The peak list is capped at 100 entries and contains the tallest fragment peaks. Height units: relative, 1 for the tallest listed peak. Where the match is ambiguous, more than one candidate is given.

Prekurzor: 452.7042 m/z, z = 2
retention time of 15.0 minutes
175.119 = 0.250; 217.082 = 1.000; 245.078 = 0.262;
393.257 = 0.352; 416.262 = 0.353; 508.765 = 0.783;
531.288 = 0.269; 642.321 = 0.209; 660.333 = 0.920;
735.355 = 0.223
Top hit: DEEDQLR
Reliability: high, 99%
Runners-up: none
PTMs: none
Calculated monoisotopic mass: 903.3934 Da
Share of listed intensity explained: 71%
Cleavages seen: 4 of 6
Precursor neutral mass: 903.394 Da
Specificity: one end was not made by the enzyme
Fragment annotation: 175.119 y1 +R, 416.262 y3 +QL, 531.288 y4 +D, 660.333 y5 +E, 245.078 b2 +DE, 642.321 y5-H2O, 217.082 a2

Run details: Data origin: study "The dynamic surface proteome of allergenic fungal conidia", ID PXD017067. Sample conditions: material: resting conidia. Enzymatic digestion was performed using trypsin. Tandem mass spectra were obtained on Q Exactive.